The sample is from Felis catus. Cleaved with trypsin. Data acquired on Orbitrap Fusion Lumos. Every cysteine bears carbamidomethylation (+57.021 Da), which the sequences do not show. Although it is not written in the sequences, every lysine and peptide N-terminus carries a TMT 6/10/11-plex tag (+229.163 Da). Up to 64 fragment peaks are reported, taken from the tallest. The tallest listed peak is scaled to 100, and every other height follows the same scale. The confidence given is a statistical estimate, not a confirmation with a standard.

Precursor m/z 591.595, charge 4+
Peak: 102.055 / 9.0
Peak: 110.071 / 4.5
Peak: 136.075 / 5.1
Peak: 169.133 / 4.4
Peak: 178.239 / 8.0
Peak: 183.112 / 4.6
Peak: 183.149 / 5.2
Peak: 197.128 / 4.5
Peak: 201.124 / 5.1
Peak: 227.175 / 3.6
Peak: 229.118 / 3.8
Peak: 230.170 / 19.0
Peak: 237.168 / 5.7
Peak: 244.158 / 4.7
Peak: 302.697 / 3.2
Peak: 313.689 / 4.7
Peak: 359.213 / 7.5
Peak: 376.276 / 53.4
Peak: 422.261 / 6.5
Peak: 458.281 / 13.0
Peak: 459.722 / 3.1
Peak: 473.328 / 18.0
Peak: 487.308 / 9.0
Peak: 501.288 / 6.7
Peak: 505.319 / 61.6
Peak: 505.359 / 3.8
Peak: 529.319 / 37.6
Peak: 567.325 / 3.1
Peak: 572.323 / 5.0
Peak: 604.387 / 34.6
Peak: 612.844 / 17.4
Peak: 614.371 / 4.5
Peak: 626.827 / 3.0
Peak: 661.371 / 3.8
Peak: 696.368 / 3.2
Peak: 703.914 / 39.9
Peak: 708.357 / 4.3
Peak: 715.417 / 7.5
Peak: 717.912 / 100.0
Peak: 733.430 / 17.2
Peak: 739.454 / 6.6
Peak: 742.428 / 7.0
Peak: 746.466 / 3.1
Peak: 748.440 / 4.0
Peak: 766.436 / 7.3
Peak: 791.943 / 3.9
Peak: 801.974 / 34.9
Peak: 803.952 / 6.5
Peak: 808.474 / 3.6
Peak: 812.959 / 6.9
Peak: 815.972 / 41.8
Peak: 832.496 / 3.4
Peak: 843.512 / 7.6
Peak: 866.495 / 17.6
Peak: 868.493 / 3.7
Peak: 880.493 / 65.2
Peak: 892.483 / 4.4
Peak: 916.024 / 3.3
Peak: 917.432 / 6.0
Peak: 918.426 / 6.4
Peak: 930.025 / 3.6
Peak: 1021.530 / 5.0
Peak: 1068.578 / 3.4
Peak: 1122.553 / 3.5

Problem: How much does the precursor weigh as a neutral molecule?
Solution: That works out to 2362.351 Da: (m/z − 1.00728) × 4.

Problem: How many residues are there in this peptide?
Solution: Residue count: 17.

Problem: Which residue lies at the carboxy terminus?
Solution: Lysine (K).

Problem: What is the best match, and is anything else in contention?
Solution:
- EVAPLEAERPLPVEVEK: 0.99

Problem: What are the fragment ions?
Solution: b11^2 = 717.912 | b14^2 = 880.493 | y2 = 505.319 | y1 = 376.276 | b13^2 = 815.972 | y10-H2O^2 = 703.914 | b3 = 529.319 | y3 = 604.387 | cleaved tag = 230.170 | b9^2 = 612.844 | y4 = 733.430 | b2 = 458.281 | E immonium = 102.055 | y2-H2O = 487.308 | y4-H2O = 715.417 | b1 = 359.213 | b12^2 = 766.436 | y12^2 = 812.959 | b5 = 739.454 | y12-H2O^2 = 803.952 | internal VE-CO = 201.124 | y2-H2O^2 = 244.158 | internal PV = 197.128 | internal PV-CO = 169.133 | y11^2 = 748.440 | internal VE = 229.118 | b10^2 = 661.371 | b6 = 868.493 | b15^2 = 930.025 | b8 = 1068.578 | y5 = 832.496 | internal PLEAER = 696.368 | y3^2 = 302.697